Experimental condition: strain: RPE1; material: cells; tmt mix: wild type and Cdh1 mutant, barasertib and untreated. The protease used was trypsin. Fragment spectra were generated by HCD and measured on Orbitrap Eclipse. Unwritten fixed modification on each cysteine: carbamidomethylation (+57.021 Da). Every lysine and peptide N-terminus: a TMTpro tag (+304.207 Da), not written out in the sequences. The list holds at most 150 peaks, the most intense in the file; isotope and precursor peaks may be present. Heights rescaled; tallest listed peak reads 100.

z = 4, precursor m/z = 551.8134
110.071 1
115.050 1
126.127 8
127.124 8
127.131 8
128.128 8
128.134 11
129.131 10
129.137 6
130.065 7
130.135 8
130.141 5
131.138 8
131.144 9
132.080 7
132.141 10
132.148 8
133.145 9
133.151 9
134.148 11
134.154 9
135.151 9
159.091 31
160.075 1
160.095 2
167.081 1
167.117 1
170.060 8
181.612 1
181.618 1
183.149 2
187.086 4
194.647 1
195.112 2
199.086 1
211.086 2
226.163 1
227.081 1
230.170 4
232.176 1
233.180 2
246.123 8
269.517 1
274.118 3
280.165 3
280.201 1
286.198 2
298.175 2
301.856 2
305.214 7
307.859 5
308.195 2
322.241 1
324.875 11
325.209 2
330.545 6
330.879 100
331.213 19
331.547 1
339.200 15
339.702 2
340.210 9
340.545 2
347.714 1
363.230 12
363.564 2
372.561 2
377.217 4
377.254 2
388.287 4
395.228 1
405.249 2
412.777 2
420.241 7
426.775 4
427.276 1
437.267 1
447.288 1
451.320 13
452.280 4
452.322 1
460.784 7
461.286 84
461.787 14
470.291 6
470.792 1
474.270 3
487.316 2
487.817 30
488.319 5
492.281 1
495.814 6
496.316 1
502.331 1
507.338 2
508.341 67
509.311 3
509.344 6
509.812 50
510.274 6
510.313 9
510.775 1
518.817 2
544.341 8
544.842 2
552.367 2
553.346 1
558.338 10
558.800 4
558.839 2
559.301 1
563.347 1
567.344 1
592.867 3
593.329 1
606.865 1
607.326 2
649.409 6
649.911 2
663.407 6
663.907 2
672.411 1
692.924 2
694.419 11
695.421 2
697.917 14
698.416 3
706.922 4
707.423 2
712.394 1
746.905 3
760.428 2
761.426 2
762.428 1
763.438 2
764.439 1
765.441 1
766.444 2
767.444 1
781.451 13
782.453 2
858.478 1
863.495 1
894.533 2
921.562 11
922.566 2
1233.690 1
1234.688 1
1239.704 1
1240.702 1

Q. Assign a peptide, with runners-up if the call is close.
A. {"DKS(ph)PPPLSWGK": "high"}

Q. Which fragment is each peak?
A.
reporter	126.127
reporter	127.124
reporter	127.131
reporter	128.128
reporter	128.134
reporter	129.131
reporter	129.137
reporter	130.135
reporter	130.141
reporter	131.138
reporter	131.144
reporter	132.141
reporter	132.148
reporter	133.145
reporter	133.151
reporter	134.148
reporter	134.154
reporter	135.151
imm. W	159.091
imm. W isotope	160.095
PP-CO internal	167.117
PP internal	195.112
y1 2+	226.163
SW-CO internal	246.123
SW internal	274.118
PLS-H2O internal	280.165
PLS internal	298.175
cleaved tag	305.214
PPL internal	308.195
y3-NH3 2+	339.200
y3-NH3 2+ isotope	339.702
y3 2+	347.714
PPLS internal	395.228
PPPL internal	405.249
b1	420.241
b2 2+	426.775
b2 2+ isotope	427.276
y1	451.320
y1 isotope	452.322
b3-H3PO4 2+	461.286
b3-H3PO4 2+ isotope	461.787
PPPLS internal	492.281
y2	508.341
y2 isotope	509.344
b4-H3PO4 2+	509.812
b3 2+	510.274
b4-H3PO4 2+ isotope	510.313
b3 2+ isotope	510.775
b5-H3PO4 2+	558.338
b4 2+	558.800
b5-H3PO4 2+ isotope	558.839
b4 2+ isotope	559.301
b6-H3PO4 2+	606.865
b5 2+	607.326
b7-H3PO4 2+	663.407
b7-H3PO4 2+ isotope	663.907
y3	694.419
y3 isotope	695.421
b8-H3PO4 2+	706.922
b8-H3PO4 2+ isotope	707.423
b7 2+	712.394
b8-H2O 2+	746.905
y4-H2O	763.438
y4-H2O isotope	764.439
y4-H2O 2nd isotope	765.441
y4	781.451
y4 isotope	782.453
y5	894.533
b3-H3PO4	921.562
b3-H3PO4 isotope	922.566

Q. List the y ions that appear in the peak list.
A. y1, y2, y3, y4 and y5.

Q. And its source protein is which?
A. Protein TASOR (TASOR, Q9UK61), residues 1649 to 1659.